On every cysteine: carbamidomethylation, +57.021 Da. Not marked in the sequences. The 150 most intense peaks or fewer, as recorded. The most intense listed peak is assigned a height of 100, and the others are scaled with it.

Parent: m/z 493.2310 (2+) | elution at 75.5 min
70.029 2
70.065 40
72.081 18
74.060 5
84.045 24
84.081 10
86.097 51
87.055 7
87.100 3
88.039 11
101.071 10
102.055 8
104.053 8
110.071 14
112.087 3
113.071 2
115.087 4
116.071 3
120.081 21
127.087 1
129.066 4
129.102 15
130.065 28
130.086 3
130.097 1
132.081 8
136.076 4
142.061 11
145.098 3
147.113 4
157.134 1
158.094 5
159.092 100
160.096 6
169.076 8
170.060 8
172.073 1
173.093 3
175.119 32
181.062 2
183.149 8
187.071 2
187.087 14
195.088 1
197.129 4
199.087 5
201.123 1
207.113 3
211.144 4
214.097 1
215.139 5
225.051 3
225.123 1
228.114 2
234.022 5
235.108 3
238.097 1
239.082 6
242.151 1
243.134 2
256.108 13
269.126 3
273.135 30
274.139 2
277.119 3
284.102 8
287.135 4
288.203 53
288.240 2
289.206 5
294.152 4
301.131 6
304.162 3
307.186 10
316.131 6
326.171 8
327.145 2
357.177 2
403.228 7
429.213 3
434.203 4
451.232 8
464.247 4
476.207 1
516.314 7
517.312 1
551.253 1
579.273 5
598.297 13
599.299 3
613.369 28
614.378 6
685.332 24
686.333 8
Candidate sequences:
#1 NWSFFER (0.99)
Modified residues: none
Formula: C47H60N12O12
Theoretical neutral mass: 984.4454 Da
Bond coverage: 5 of 6
Species: Toxoplasma gondii
Identified fragments: 84.045 -> immonium E-H2O, 87.055 -> a1, 102.055 -> immonium E, 112.087 -> immonium R-NH3, 120.081 -> immonium F, 158.094 -> y1-NH3, 159.092 -> immonium W, 160.096 -> immonium W 13C, 175.119 -> y1, 273.135 -> a2, 274.139 -> a2 13C, 284.102 -> b2-NH3, 287.135 -> y2-NH3, 301.131 -> b2, 304.162 -> y2, 434.203 -> y3-NH3, 451.232 -> y3, 598.297 -> y4, 599.299 -> y4 13C, 685.332 -> y5, 686.333 -> y5 13C

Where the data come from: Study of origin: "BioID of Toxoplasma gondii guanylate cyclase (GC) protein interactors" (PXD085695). In terms of species, the sample is from Toxoplasma gondii RH. The sample: strain: RH; material: tachyzoites (purified from human foreskin fibroblasts); treatment: biotin 160 µM; time: 18 h; medium: D10 medium on human foreskin fibroblasts; extract: streptavidin pull-down of biotinylated proteins, on-bead trypsin digest. Cleavage enzyme: trypsin. Mass spectrometer: Q Exactive.